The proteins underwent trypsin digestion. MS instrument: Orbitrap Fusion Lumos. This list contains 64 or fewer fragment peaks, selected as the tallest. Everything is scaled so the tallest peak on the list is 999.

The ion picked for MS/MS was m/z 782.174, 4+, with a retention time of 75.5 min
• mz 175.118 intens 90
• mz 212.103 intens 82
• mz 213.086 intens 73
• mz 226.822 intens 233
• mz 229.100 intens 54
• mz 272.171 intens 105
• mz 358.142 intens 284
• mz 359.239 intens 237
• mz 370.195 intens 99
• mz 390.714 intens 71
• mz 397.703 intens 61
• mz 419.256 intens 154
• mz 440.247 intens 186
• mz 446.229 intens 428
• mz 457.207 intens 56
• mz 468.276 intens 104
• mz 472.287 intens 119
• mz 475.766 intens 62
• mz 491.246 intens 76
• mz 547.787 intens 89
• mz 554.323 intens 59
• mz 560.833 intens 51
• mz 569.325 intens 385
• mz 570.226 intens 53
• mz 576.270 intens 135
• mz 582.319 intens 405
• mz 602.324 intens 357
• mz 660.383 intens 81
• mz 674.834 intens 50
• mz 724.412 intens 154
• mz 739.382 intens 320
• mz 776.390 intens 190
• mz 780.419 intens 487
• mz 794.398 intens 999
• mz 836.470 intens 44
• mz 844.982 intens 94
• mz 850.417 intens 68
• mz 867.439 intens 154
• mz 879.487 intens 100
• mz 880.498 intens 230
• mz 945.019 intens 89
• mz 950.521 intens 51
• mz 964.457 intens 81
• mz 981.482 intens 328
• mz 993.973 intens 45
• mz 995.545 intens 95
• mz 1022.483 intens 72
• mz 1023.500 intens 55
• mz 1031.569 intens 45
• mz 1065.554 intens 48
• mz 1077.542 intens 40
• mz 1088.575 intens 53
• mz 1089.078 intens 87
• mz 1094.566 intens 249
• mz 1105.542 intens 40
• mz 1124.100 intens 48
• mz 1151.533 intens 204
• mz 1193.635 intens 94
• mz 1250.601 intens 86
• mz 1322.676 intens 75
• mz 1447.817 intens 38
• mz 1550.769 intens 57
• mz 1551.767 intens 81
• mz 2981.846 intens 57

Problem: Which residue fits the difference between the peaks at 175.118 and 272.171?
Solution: That is a gap of 97.053, so it matches proline (P) (residue mass 97.053).

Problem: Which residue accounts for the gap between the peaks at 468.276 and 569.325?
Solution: Observed difference: 101.049. Matching residue: threonine (T). Residue mass: 101.048.

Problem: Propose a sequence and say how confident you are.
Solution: [TMTpro]-YTPNVADATEAQIQQATK[TMTpro]DSIPR 99%

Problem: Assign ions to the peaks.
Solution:
* 780.419 = b4+
* 569.325 = b2+
* 880.498 = y13++
* 724.412 = y10++
* 472.287 = y4+
* 272.171 = y2+
* 468.276 = b1+
* 879.487 = b5+
* 995.545 = y15++
* 844.982 = y12++
* 175.118 = y1+
* 945.019 = y14++
* 1089.078 = y17++ 13C
* 660.383 = y9++
* 1088.575 = y17++
* 560.833 = y7++
* 950.521 = b6+
* 1065.554 = b7+
* 1124.100 = y18++
* 836.470 = y12-NH3++
* 1447.817 = y10+
Likely interfering peptide: [TMTpro]-NYPDPMEVLNQHGADALR (3+), giving y3+ 359.239, b2+ 582.319, y6+ 602.324, y7+ 739.382, b4+ 794.398, y8+ 867.439, y9+ 981.482, y10+ 1094.566, b7+ 1151.533, y11+ 1193.635, b8+ 1250.601, y12+ 1322.676, y14+ 1550.769